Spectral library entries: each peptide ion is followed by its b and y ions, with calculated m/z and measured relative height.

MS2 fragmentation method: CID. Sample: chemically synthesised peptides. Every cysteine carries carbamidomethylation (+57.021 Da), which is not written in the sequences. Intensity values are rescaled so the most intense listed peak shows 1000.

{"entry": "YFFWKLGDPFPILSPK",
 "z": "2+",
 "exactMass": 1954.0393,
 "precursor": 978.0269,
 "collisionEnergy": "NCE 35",
 "mzs": [311.139,331.198,444.282,458.207,507.287,529.261,557.366,592.340,644.287,651.321,654.419,656.387,699.848,749.427,756.390,772.382,801.487,812.932,822.961,856.448,885.466,896.495,898.540,904.974,942.487,1013.567,1057.514,1070.588,1154.567,1183.672,1301.635,1311.767,1398.688,1497.846,1511.772,1624.856,1644.915,1711.888,1808.941],
 "intensities": [26,25,18,65,3,1,4,1,103,1,76,41,6,46,8,55,12,7,90,7,306,12,1000,4,90,110,580,478,3,411,57,139,4,33,38,71,11,90,1],
 "label": ["b2","y3","y4","b3","y9²⁺","b8²⁺","y5","y11²⁺","b4","b10²⁺","y6","y12²⁺","b11²⁺","y13²⁺","b12²⁺","b5","y7","b13²⁺","y14²⁺","b14²⁺","b6","y15²⁺","y8","b15²⁺","b7","y9","b8","y10","b9","y11","b10","y12","b11","y13","b12","b13","y14","b14","b15"]}

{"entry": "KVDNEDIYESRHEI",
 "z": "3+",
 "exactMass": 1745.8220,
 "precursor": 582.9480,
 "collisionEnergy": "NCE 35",
 "mzs": [172.102,228.171,229.124,261.145,277.656,321.172,343.198,351.159,385.693,398.203,457.241,489.232,523.767,553.754,554.305,581.280,586.283,597.270,641.337,645.802,675.320,701.310,702.823,743.850,760.337,770.379,809.871,814.394,933.442,977.457,1046.526,1106.500,1161.553,1193.532,1290.596,1349.633,1404.639],
 "intensities": [1,21,8,18,16,105,58,11,38,57,21,15,455,7,76,1,13,6,324,66,88,452,371,348,691,379,1000,370,278,61,37,42,20,3,4,4,1],
 "label": ["b3²⁺","b2","b4²⁺","y2","y4²⁺","y5²⁺","b3","b6²⁺","y6²⁺","y3","b4","b8²⁺","y8²⁺","b9²⁺","y4","y9²⁺","b5","b10²⁺","y5","y10²⁺","b11²⁺","b6","y11²⁺","b12²⁺","y12²⁺","y6","y13²⁺","b7","y7","b8","y8","b9","y9","b10","y10","b11","y11"]}

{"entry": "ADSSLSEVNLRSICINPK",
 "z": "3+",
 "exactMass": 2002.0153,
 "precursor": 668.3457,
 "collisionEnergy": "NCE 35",
 "mzs": [244.166,274.103,316.165,358.208,361.135,416.223,471.293,474.219,494.274,550.816,561.251,586.799,607.837,630.315,631.323,657.372,686.857,690.294,721.893,744.407,765.409,766.872,789.362,821.951,823.414,831.439,865.467,880.436,908.983,928.962,1100.625,1172.591,1259.623],
 "intensities": [13,20,16,16,24,5,10,85,38,31,20,44,82,32,97,154,35,20,140,13,1000,94,32,368,34,62,168,40,350,6,4,2,5],
 "label": ["y2","b3","y5²⁺","y3","b4","y7²⁺","y4","b5","y8²⁺","y9²⁺","b6","b11²⁺","y10²⁺","b12²⁺","y5","y11²⁺","b13²⁺","b7","y12²⁺","y6","y13²⁺","b14²⁺","b8","y14²⁺","b15²⁺","y7","y15²⁺","b16²⁺","y16²⁺","b17²⁺","y9","b11","b12"]}